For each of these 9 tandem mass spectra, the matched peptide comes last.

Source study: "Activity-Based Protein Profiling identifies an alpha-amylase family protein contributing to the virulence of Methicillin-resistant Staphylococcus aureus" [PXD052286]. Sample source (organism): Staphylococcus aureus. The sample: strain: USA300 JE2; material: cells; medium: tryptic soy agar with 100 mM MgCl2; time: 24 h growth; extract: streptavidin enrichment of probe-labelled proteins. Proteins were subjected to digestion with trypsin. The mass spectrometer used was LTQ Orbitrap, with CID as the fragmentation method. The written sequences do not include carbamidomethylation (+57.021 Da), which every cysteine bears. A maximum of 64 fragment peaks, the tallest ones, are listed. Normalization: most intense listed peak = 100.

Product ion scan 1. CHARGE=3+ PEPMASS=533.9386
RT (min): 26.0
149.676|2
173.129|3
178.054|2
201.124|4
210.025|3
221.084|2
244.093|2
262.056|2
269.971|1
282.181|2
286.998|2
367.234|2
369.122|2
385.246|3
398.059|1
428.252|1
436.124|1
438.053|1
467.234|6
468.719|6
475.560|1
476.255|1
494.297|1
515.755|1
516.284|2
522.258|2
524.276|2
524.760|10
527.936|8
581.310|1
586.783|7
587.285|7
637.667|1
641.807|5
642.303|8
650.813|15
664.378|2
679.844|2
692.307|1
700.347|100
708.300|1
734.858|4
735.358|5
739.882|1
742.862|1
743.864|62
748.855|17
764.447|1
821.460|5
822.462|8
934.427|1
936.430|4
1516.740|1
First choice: LSVQVHPDDDYALK, probability 90%
Assignments: 173.129 a2, 201.124 b2, 282.181 b3-H2O, 428.252 b4, 467.234 y12^3, 468.719 y8^2, 494.297 y4, 527.936 precursor-H2O^3, 586.783 y10^2, 587.285 y10^2 M+1, 641.807 y11-H2O^2, 642.303 y11-NH3^2, 650.813 y11^2, 664.378 b6, 700.347 y12^2, 734.858 y13-H2O^2, 735.358 y13-H2O^2 M+1, 743.864 y13^2, 936.430 y8

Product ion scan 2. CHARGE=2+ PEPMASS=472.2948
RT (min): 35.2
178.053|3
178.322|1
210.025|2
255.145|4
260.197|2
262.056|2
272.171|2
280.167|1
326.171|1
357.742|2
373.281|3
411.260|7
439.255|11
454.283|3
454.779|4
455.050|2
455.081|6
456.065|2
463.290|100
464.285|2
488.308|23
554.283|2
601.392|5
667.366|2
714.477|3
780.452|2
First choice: QTLIDIIK, probability 99%
Assignments: 260.197 y2, 326.171 b3-NH3, 357.742 y6^2, 373.281 y3, 439.255 b4-NH3, 463.290 precursor-H2O^2, 488.308 y4, 554.283 b5-NH3, 601.392 y5, 667.366 b6-NH3, 714.477 y6, 780.452 b7-NH3

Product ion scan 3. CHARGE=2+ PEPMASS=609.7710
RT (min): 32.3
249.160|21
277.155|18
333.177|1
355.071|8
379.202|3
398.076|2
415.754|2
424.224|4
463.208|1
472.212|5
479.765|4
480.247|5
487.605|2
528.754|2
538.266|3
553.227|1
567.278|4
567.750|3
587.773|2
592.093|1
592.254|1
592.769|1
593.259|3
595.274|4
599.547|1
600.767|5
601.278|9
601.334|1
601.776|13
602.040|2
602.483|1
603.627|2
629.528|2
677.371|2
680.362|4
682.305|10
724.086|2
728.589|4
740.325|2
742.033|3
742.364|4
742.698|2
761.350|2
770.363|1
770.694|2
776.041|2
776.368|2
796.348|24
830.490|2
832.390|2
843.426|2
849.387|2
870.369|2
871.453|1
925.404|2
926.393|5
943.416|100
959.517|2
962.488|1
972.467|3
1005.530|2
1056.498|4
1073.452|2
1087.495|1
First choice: MDEYLSDFAK, probability 90%
Assignments: 480.247 y4, 567.278 y5, 600.767 precursor-H2O^2, 680.362 y6, 843.426 y7, 972.467 y8, 1087.495 y9

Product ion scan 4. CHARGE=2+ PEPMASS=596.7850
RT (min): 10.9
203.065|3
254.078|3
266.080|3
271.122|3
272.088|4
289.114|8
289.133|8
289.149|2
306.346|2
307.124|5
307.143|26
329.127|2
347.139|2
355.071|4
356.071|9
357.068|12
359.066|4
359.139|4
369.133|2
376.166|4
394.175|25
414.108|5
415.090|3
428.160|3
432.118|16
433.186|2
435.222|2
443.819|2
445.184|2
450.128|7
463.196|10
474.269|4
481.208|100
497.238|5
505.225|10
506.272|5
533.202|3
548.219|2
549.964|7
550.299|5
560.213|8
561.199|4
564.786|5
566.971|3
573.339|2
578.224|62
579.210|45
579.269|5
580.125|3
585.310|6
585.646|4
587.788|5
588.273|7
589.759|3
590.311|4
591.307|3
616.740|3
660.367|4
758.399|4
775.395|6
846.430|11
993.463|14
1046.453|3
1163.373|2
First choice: AQM(ox)ADSVNNVK, probability 90%
Assignments: 329.127 b3-H2O, 347.139 b3, 474.269 y4, 497.238 y9^2, 533.202 b5, 564.786 precursor-CH4SO^2, 573.339 y5, 587.788 precursor-H2O^2, 588.273 precursor-NH3^2, 660.367 y6, 775.395 y7, 846.430 y8, 993.463 y9, 1046.453 b10

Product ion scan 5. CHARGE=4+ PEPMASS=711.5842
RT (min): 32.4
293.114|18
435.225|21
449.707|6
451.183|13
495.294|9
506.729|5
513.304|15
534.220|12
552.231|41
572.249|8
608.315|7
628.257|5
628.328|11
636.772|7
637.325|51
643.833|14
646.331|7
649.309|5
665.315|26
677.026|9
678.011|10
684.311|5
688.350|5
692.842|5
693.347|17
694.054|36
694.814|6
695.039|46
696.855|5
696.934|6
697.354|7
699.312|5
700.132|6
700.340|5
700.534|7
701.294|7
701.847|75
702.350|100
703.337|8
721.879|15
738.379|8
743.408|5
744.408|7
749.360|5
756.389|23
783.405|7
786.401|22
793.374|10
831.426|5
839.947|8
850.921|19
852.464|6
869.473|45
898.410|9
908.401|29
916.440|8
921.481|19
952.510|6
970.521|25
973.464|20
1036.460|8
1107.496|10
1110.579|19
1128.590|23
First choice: DGHFVQDVNMEEGVASDTTIVTVDHK, probability 90%
Assignments: 449.707 b8^2, 506.729 b9^2, 572.249 b10^2, 608.315 y11^2, 628.257 b11-NH3^2, 636.772 b11^2, 643.833 y12^2, 649.309 y18^3, 684.311 b6, 701.294 b12^2, 721.879 y14^2, 786.401 y15^2, 850.921 y16^2, 898.410 b8, 916.440 y17^2, 973.464 y18^2, 1110.579 y10-H2O, 1128.590 y10

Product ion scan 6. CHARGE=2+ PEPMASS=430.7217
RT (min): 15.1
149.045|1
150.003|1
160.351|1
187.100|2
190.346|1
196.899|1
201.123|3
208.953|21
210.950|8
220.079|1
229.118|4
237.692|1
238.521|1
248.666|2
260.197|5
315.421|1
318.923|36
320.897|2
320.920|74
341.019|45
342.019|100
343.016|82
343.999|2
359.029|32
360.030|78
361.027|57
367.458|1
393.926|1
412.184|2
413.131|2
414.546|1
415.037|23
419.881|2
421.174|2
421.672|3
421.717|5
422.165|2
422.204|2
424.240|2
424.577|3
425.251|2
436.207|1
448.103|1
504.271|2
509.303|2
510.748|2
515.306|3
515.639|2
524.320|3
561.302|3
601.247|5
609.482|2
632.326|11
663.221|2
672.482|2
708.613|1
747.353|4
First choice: LDQEDLK, probability 90%
Assignments: 201.123 a2, 229.118 b2, 260.197 y2, 421.717 precursor-H2O^2, 422.204 precursor-NH3^2, 504.271 y4, 601.247 b5, 632.326 y5, 747.353 y6

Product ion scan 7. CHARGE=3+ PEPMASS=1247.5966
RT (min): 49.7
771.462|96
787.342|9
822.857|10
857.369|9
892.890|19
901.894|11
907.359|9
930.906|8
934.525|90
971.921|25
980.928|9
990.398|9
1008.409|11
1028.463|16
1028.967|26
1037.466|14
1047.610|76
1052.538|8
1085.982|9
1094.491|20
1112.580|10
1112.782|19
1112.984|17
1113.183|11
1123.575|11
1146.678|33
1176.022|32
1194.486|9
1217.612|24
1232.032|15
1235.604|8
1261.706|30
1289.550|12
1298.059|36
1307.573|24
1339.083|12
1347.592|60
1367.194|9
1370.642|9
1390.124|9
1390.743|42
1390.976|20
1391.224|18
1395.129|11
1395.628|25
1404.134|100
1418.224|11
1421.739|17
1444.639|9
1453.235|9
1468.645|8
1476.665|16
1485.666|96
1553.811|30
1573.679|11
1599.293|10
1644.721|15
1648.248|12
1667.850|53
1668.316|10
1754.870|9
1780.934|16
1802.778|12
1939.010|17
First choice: NEYHYEATWLHEASAGTLNYEDVLYPVESVLK, probability 99%
Assignments: 771.462 y7, 787.342 b12^2, 822.857 b13^2, 857.369 b14-H2O^2, 892.890 b15-H2O^2, 901.894 b15^2, 907.359 b7, 934.525 y8, 971.921 b17-H2O^2, 980.928 b17^2, 990.398 b8-H2O, 1008.409 b8, 1028.463 b18-H2O^2, 1028.967 b18-H2O^2 M+1, 1037.466 b18^2, 1047.610 y9, 1085.982 b19-NH3^2, 1094.491 b19^2, 1146.678 y10, 1176.022 b20^2, 1194.486 b9, 1217.612 y22^2, 1232.032 b21-NH3^2, 1261.706 y11, 1289.550 b10-H2O, 1298.059 b22^2, 1307.573 b10, 1339.083 b23-NH3^2, 1347.592 b23^2, 1367.194 y24^2, 1390.743 y12, 1395.129 b24-H2O^2, 1395.628 b24-NH3^2, 1404.134 b24^2, 1444.639 b11, 1453.235 y26^2, 1476.665 b25-H2O^2, 1485.666 b25^2, 1553.811 y13, 1573.679 b12, 1599.293 y28^2, 1644.721 b13, 1648.248 b28^2, 1667.850 y14, 1780.934 y15, 1802.778 b15, 1939.010 y17

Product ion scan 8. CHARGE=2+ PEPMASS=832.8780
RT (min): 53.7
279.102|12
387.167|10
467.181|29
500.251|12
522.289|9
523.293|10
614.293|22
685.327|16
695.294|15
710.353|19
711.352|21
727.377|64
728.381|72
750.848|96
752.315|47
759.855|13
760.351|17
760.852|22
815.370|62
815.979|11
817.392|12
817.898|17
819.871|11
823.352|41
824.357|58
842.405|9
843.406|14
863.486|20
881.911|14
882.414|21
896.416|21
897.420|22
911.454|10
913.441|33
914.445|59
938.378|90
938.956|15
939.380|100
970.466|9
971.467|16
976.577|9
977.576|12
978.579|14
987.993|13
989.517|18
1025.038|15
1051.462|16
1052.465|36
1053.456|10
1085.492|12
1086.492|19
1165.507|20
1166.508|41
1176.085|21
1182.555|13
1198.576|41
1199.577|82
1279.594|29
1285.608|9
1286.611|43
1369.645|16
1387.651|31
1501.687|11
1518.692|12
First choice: AWELNLDAGDLSTME, probability 99%
Assignments: 279.102 y2, 387.167 b3, 467.181 y4, 500.251 b4, 614.293 b5, 695.294 y6, 710.353 b6-NH3, 727.377 b6, 752.315 y7, 823.352 y8, 824.357 precursor-NH3^2, 842.405 b7, 896.416 b8-NH3, 897.420 b8-NH3 M+1, 913.441 b8, 938.378 y9, 939.380 y9 M+1, 970.466 b9, 1051.462 y10, 1085.492 b10, 1165.507 y11, 1198.576 b11, 1285.608 b12

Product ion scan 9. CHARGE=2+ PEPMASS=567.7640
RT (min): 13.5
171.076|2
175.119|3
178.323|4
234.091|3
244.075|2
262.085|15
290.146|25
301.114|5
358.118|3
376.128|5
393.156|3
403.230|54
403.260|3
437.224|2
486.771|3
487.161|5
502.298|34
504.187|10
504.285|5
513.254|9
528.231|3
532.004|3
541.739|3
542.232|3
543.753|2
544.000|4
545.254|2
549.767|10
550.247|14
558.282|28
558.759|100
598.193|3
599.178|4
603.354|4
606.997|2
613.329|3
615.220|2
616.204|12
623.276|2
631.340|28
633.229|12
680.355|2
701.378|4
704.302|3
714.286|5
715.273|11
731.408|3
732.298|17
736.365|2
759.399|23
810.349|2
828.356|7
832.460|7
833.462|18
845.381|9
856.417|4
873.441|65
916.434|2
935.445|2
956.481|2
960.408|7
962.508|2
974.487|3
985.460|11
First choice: CTNQEVIDR, probability 99%
Assignments: 175.119 y1, 234.091 a2, 244.075 b2-H2O, 262.085 b2, 290.146 y2, 358.118 b3-H2O, 376.128 b3, 403.230 y3, 437.224 y7^2, 487.161 b4-NH3, 502.298 y4, 504.187 b4, 558.759 precursor-H2O^2, 613.329 y5-H2O, 615.220 b5-H2O, 616.204 b5-NH3, 631.340 y5, 633.229 b5, 704.302 a6, 714.286 b6-H2O, 715.273 b6-NH3, 732.298 b6, 759.399 y6, 828.356 b7-NH3, 845.381 b7, 856.417 y7-NH3, 873.441 y7, 956.481 y8-H2O, 960.408 b8, 974.487 y8